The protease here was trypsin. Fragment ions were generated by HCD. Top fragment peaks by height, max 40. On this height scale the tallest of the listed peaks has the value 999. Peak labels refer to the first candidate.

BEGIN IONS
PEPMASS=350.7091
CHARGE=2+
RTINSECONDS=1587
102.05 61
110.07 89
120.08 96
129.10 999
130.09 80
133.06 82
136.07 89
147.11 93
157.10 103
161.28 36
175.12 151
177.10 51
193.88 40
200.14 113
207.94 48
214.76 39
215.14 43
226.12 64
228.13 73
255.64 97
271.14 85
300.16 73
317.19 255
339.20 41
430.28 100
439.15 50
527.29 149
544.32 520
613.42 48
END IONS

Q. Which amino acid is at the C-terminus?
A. The residue is arginine (R).

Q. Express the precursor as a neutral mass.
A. Computed: 699.404 Da. Method: (m/z − 1.00728) × 2.

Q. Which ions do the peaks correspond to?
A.
* 175.12 = y1
* 317.19 = y3
* 430.28 = y4
* 544.32 = y5
* 157.10 = b2
* 271.14 = b3
* 300.16 = y3-17
* 527.29 = y5-17
* 129.10 = a2
* 200.14 = internal-NI-28
* 228.13 = internal-NI

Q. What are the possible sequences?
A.
  GVNIAAR [98%]

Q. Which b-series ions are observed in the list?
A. b2 and b3.

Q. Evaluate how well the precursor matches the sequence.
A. +1.2 ppm, based on a calculated m/z of 350.7087.

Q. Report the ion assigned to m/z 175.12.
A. m/z 175.12 = y1; the last residue (R), charge 1+.